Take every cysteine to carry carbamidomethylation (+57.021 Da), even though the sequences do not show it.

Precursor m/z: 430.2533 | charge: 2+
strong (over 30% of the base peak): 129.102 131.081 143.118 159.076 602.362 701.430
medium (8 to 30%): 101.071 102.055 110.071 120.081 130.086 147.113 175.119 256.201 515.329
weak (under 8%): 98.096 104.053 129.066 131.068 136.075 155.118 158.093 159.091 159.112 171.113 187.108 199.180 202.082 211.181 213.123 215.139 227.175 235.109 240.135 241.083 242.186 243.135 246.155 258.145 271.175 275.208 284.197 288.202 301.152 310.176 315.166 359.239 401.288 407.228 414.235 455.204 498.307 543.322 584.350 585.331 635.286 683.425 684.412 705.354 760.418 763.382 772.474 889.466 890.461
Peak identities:
m/z 175.119: y(1) +R
m/z 288.202: y(2) +L
m/z 401.288: y(3) +L
m/z 515.329: y(4) +N
m/z 602.362: y(5) +S
m/z 701.430: y(6) +V
m/z 772.474: y(7) +A
m/z 159.076: b(2) +SA
m/z 258.145: b(3) +V
m/z 158.093: y(1)-NH3
m/z 271.175: y(2)-NH3
m/z 498.307: y(4)-NH3
m/z 584.350: y(5)-H2O
m/z 585.331: y(5)-NH3
m/z 683.425: y(6)-H2O
m/z 240.135: b(3)-H2O
m/z 131.081: a(2)
m/z 143.118: AV-CO internal
m/z 159.112: VS-CO internal
m/z 171.113: AV internal
m/z 187.108: VS internal
m/z 199.180: LL-CO internal
m/z 202.082: SN internal
m/z 227.175: LL internal
m/z 301.152: VSN internal
m/z 315.166: SNL internal
m/z 414.235: VSNL internal
Top hit: SAVSNLLR
ID confidence: confident
Alternatives: none in contention
PTMs: none
Measured neutral mass: 858.492 Da
Stretches of unproven order: none

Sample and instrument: The sample material stems from Cupriavidus metallidurans CH34. Conditions of this sample: medium: Tris-buffered mineral salt medium with sodium gluconate. Peptides were generated by digestion with trypsin. For these measurements the instrument was Orbitrap Exploris 480 and fragmentation was done by HCD.